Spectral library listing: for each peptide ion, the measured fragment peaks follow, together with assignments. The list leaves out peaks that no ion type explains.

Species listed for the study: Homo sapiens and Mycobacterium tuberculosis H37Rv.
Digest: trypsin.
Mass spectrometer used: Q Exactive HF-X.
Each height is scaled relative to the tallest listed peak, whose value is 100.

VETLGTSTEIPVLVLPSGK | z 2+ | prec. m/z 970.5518
129.102 30 y1-H2O
130.086 11 y1-NH3
147.113 9 y1
187.144 16 int(TL-CO)
201.124 11 a2
204.134 11 y2
213.159 8 int(VL)
215.139 9 int(TL)
229.118 37 b2
272.161 16 int(TLG)
291.166 19 y3
310.213 9 int(IPV)
312.155 36 b3-H2O
330.166 53 b3
370.209 14 y4-H2O
388.219 100 y4
409.281 33 int(PVLV)
425.240 8 b4-H2O
501.303 77 y5
522.367 27 int(PVLVL)
583.309 13 b6-H2O
600.372 21 y6
601.316 10 b6
670.343 8 b7-H2O
713.456 17 y7
900.432 9 b9-H2O
909.576 91 y9
1013.510 8 b10-H2O
1022.659 26 y10
1151.710 12 y11
1252.754 24 y12
1339.782 22 y13
1440.835 14 y14
1497.851 21 y15
1498.846 22 y15 isotope
Probability: 99%

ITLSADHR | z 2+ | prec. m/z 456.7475
110.072 11 immonium H
173.129 2 int(LS-CO)
175.119 25 y1
187.144 61 a2
197.129 27 b2-H2O
201.124 5 int(LS)
215.139 34 b2
293.141 12 y5++
294.168 3 y2-H2O
310.213 8 b3-H2O
312.178 100 y2
340.679 2 y6-H2O++
349.684 12 y6++
391.201 3 y7-H2O++
400.206 6 y7++
427.205 5 y3
498.243 11 y4
567.261 4 y5-H2O
585.274 60 y5
680.349 5 y6-H2O
698.359 66 y6
781.395 4 y7-H2O
799.408 36 y7
Probability: 99%

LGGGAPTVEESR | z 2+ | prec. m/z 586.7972
102.056 2 immonium E
143.118 2 a2
158.092 2 y1-NH3
171.113 11 b2
172.072 6 int(GGG)
175.119 10 y1
186.087 2 int(GGA)
199.108 3 int(PT)
228.134 2 b3
229.118 2 int(VE)
243.109 26 int(GGGA)
262.151 8 y2
285.156 5 b4
328.198 17 a5
356.193 5 b5
391.194 2 y3
409.206 22 y7++
520.239 7 y4
619.304 7 y5
720.352 8 y6
799.398 7 y7-H2O
800.384 3 y7-NH3
817.406 100 y7
888.443 5 y8
945.466 6 y9
1002.488 11 y10
1059.508 20 y11
Probability: 99%

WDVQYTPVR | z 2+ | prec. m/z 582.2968
101.071 29 immonium Q
136.076 58 immonium Y
159.092 100 immonium W
175.119 63 y1
228.134 17 y4-NH3++
302.113 93 b2
371.240 22 y3
401.182 14 b3
472.288 40 y4
635.351 83 y5
746.381 19 y6-NH3
763.409 53 y6
862.478 46 y7
977.504 66 y8
Probability: 99%